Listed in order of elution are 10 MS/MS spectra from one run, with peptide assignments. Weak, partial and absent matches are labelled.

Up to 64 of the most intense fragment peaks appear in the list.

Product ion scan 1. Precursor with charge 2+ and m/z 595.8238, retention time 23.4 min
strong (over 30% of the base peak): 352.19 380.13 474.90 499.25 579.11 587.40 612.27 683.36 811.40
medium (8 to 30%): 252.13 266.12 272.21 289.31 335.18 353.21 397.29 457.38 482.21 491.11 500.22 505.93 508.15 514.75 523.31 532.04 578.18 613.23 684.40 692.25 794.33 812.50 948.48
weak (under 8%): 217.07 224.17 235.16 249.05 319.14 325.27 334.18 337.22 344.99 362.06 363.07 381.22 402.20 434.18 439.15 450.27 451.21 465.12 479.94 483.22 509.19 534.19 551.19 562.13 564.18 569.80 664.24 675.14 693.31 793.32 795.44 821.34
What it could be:
1. GANHQALPINR: 99%
Modifications: none
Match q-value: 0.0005
Taxon: Bacillus subtilis
Residues the ladder does not order: G1-A2, I9-R11
Peak annotations: b(4)-H2O 362.06 | b(4)-NH3 363.07 | b(4) 380.13 | b(4) isotope 381.22 | y(3) 402.20 | y(8) 2+ 474.90 | y(4)-NH3 482.21 | y(4)-NH3 isotope 483.22 | b(5)-NH3 491.11 | y(4) 499.25 | y(4) isotope 500.22 | b(5) 508.15 | b(5) isotope 509.19 | y(9) 2+ 532.04 | a(6) 551.19 | b(6)-NH3 562.13 | b(6) 579.11 | y(5) 612.27 | y(5) isotope 613.23 | a(7) 664.24 | y(6) 683.36 | y(6) isotope 684.40 | b(7) 692.25 | b(7) isotope 693.31 | y(7)-NH3 794.33 | y(7)-NH3 isotope 795.44 | y(7) 811.40 | y(7) isotope 812.50 | y(8) 948.48

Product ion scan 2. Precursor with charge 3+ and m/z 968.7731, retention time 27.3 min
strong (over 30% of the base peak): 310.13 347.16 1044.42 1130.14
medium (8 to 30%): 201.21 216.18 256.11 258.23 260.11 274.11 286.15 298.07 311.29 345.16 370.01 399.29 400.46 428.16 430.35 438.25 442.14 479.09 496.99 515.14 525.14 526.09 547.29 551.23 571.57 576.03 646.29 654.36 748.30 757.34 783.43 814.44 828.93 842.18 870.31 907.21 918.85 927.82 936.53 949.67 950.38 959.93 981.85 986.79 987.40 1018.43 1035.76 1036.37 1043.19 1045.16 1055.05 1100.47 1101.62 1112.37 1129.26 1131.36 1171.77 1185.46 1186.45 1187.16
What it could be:
1. SVSSGDLGIDTDEDQKQSEEEESKYK picked at isotope +1: 95%
Modifications: none
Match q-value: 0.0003
Taxon: Bacillus subtilis
Residues the ladder does not order: S1-S3, S4-L7, G8-I9, D10-T11, D12-E13, D14-E20, Y25-K26
Peak annotations: b(3)-H2O 256.11 | b(3) 274.11 | y(2) 310.13 | y(3) 438.25 | b(6)-H2O 515.14 | y(4) 525.14 | b(7) 646.29 | y(5) 654.36 | y(6) 783.43 | y(13) 2+ 814.44 | y(15) 2+ 936.53 | y(16) 2+ or b(19)-H2O 2+ 987.40 | y(17) 2+ 1044.42

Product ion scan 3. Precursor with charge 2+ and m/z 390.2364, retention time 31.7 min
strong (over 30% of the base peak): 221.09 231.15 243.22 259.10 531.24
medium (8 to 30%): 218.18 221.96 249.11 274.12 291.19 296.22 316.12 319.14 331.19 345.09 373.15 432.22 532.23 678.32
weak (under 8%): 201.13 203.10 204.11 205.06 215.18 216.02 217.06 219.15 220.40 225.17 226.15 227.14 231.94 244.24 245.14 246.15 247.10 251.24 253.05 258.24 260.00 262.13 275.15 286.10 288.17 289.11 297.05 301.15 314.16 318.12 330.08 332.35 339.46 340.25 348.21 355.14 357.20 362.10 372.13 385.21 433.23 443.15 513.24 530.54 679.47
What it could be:
1. TFVTLAK: 98%
Modifications: none
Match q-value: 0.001
Taxon: Bacillus subtilis
Residues the ladder does not order: A6-K7
Peak annotations: y(2)-NH3 201.13 | y(2) 218.18 | a(2) 221.09 | b(2)-H2O 231.15 | b(2) 249.11 | y(3)-NH3 314.16 | b(3)-H2O 330.08 | y(3) 331.19 | b(3) 348.21 | y(4) 432.22 | y(4) isotope 433.23 | y(5)-H2O 513.24 | y(5) 531.24 | y(5) isotope 532.23 | y(6) 678.32 | y(6) isotope 679.47

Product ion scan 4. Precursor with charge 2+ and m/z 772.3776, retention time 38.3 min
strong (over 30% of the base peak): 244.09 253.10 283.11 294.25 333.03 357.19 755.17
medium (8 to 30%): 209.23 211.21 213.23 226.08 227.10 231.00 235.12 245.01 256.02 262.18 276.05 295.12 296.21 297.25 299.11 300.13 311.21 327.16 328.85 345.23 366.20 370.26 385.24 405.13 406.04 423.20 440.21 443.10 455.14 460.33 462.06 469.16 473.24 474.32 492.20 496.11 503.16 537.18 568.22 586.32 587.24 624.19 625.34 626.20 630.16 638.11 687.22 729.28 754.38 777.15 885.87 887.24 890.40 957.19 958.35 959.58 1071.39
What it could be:
1. KDGTAIADFSNEFK picked at isotope +1: 90%
2. KDGTAIADFSN(+0.98)EFK: 10%
The extra dalton could be deamidation or an isotope peak.
Modifications: none
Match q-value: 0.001
Taxon: Bacillus subtilis
Residues the ladder does not order: K1-D2, G3-A5, A7-F9, F13-K14
Peak annotations for the first candidate: b(2)-H2O 226.08 | b(2) 244.09 | y(2)-H2O 276.05 | b(3)-H2O 283.11 | y(2) 294.25 | b(4)-NH3 385.24 | y(3)-H2O 405.13 | y(3) 423.20 | b(5)-H2O 455.14 | b(5) 473.24 | y(4) 537.18 | b(6)-H2O 568.22 | b(6) 586.32 | y(5) 624.19 | b(8)-H2O or y(6)-NH3 754.38 | y(8) 957.19

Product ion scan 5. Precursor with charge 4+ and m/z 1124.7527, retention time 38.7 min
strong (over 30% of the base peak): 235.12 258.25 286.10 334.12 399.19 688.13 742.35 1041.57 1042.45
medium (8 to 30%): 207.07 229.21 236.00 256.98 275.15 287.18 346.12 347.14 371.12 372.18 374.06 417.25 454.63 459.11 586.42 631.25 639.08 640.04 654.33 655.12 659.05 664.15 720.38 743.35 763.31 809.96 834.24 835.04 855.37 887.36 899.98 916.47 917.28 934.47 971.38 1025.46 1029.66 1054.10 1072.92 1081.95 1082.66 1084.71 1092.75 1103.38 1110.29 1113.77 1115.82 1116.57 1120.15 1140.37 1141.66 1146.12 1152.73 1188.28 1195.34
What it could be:
1. GIDLMEGSEEEHEEHDHGEHEHSHAM(+15.99)DPHVWLSPVLAQK picked at isotope +1: 70%
2. GIDLM(+15.99)EGSEEEHEEHDHGEHEHSHAMDPHVWLSPVLAQK picked at isotope +1: 20%
The peaks do not settle the modification site.
Taxon: Bacillus subtilis
Peak annotations for the first candidate: y(2) 275.15 | b(3) 286.10 | y(3) 346.12 | a(4) 371.12 | b(4) 399.19 | y(4) 459.11 | a(6) 631.25 | b(12) 2+ 664.15 | y(7) 742.35 | y(7) isotope 743.35 | y(8) 855.37 | y(9) 1041.57 | y(9) isotope 1042.45 | parent-H2O 4+ 1120.15

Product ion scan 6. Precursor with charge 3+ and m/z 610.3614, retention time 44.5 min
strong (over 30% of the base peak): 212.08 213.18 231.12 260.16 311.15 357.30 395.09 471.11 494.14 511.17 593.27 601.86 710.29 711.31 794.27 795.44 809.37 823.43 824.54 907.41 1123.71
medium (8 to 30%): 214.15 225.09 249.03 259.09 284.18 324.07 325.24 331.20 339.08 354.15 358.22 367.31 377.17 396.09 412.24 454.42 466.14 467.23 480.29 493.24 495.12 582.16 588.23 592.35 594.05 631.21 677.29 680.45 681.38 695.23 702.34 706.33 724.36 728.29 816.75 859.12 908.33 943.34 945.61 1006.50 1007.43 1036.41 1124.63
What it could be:
1. IVAVSHVSNVLGT(-18.01)VNPIK: 80%
Peak annotations: b(2) 213.18 | y(2) 260.16 | b(3) 284.18 | y(3) 357.30 | y(3) isotope 358.22 | y(8) 2+ 412.24 | b(9) 2+ 454.42 | y(4) 471.11 | b(7) 706.33 | y(7) 710.29 | y(14) 2+ 724.36 | y(16) 2+ 809.37 | y(8) 823.43 | b(9) 907.41 | b(9) isotope 908.33 | b(10) 1006.50 | y(10) 1036.41 | y(11) 1123.71 | y(11) isotope 1124.63

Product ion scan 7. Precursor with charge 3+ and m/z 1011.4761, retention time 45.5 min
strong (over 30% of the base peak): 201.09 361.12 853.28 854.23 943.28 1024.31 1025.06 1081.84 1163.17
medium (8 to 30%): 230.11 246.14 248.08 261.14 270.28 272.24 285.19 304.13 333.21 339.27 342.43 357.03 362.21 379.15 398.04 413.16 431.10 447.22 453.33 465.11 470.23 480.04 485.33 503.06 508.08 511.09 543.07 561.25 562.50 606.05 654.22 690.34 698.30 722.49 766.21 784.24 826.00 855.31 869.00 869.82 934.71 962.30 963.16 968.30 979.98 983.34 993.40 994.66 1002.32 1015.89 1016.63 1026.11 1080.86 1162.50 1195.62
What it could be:
1. SIC(+57.02)SMEYIYFSRPDSNIDGINVHSAR picked at isotope +1: 98%
Modifications: carbamidomethylation on C3
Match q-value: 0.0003
Taxon: Bacillus subtilis
Residues the ladder does not order: S1-I2, S4-E6, Y7-I8, R12-S15, G19-I20, N21-V22, A25-R26
Peak annotations: b(2) 201.09 | y(2) 246.14 | y(3) 333.21 | y(6) 2+ 342.43 | b(3) 361.12 | b(3) isotope 362.21 | y(4) 470.23 | b(5)-H2O 561.25 | y(15) 2+ 826.00 | y(8) 853.28 | y(8) isotope 854.23 | y(16) 2+ 869.82 | y(17) 2+ 943.28 | y(9) 968.30 | y(18) 2+ 1024.31 | y(10) 1081.84 | y(20) 2+ 1162.50 | y(11) 1195.62

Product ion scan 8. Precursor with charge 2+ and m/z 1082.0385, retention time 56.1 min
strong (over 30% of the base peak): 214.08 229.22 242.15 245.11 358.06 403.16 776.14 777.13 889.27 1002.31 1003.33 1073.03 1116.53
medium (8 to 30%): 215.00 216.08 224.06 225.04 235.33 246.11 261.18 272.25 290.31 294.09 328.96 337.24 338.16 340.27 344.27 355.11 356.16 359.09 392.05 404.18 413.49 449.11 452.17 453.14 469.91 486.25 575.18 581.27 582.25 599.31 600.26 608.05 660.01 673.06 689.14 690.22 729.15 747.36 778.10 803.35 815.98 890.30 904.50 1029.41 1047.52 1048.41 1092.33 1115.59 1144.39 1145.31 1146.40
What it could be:
1. QIIDEFGEDILLSNGDIDR picked at isotope +1: 98%
Modifications: none
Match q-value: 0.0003
Taxon: Bacillus subtilis
Residues the ladder does not order: Q1-I2, D4-E5, F6-G7, E8-D9, G15-D16, D18-R19
Peak annotations: a(2) 214.08 | b(2)-H2O 224.06 | b(2) 242.15 | y(2) 290.31 | b(3)-H2O 337.24 | b(3)-NH3 338.16 | b(3) 355.11 | y(3) 403.16 | b(4)-H2O 452.17 | y(5) 575.18 | b(5)-H2O 581.27 | b(5)-NH3 582.25 | b(5) 599.31 | y(6) 689.14 | b(6)-NH3 729.15 | y(7) 776.14 | b(7) 803.35 | y(8) 889.27 | y(8) isotope 890.30 | y(16) 2+ or a(8) 904.50 | y(9) 1002.31 | b(9)-H2O 1029.41 | b(9) 1047.52 | b(9) isotope 1048.41 | y(10) 1115.59

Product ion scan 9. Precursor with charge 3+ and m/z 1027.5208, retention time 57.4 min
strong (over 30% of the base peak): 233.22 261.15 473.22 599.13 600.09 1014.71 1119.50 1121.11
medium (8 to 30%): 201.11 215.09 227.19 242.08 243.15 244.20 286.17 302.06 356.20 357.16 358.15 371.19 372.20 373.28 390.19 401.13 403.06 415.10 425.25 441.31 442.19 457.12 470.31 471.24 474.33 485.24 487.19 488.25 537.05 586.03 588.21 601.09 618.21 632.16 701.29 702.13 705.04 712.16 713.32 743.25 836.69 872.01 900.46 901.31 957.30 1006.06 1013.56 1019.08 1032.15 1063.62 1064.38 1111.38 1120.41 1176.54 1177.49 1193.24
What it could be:
1. AAVDIEELLVN(+0.98)GDTSSSDSYLAQLDGIRK: 70%
2. AAVDIEELLVNGDTSSSDSYLAQLDGIRK picked at isotope +1: 20%
The extra dalton could be deamidation or an isotope peak.
Taxon: Bacillus subtilis
Peak annotations for the first candidate: b(3) 242.08 | y(2)-NH3 286.17 | b(4) 357.16 | b(5) 470.31 | y(4) 473.22 | y(5) 588.21 | b(6) 599.13 | b(6) isotope 600.09 | y(6) 701.29 | y(8) 900.46 | y(8) isotope 901.31 | y(9) 1013.56 | y(19) 2+ 1014.71 | y(10) 1176.54 | y(10) isotope 1177.49

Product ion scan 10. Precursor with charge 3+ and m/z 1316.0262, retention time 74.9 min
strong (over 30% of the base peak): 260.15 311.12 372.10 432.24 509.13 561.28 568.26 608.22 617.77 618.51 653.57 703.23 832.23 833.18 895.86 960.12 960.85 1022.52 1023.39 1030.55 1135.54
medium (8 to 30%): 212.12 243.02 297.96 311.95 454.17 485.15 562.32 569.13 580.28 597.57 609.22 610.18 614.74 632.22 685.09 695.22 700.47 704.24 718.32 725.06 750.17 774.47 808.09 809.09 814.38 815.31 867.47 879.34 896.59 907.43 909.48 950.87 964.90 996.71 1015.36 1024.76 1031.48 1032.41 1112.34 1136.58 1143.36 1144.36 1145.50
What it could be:
1. VPTPNVSLVDLVAELNQEVTAEEVNAALK(+70.04)EAAEGDLK: 85%
Modifications: butyrylation on K29
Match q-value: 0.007
Taxon: Bacillus subtilis
Residues the ladder does not order: V1-T3, P4-N5, L8-V9, V12-E18, T20-V24, N25-L28, G34-D35, L36-K37
Peak annotations: y(2)-NH3 243.02 | y(2) 260.15 | b(3) 297.96 | y(4) 432.24 | b(5) 509.13 | y(5) 561.28 | a(6) 580.28 | b(6) 608.22 | y(6) 632.22 | b(7) 695.22 | y(13) 2+ 700.47 | y(7) 703.23 | y(8)-H2O or y(15) 2+ 814.38 | y(8) 832.23 | y(8) isotope 833.18 | b(9) 907.43 | b(18) 2+ 960.12 | y(18) 2+ 964.90 | b(10) 1022.52 | y(9) 1030.55 | y(9) isotope 1031.48 | b(11) 1135.54 | b(11) isotope 1136.58 | y(21) 2+ or y(10) 1143.36

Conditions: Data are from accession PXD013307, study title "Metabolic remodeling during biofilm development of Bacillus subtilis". The sample was taken from Bacillus subtilis subsp. subtilis NCIB 3610 = ATCC 6051 = DSM 10. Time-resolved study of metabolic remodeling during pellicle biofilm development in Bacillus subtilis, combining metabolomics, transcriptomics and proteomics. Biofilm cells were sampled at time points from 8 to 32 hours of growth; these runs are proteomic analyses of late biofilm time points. Recorded for this sample: strain: NCIB 3610; material: pellicle biofilm cells; time: 32 h. Protease: trypsin. The technique used to fragment the peptides was HCD. Fragments were measured at unit resolution, so match them within 0.5 m/z.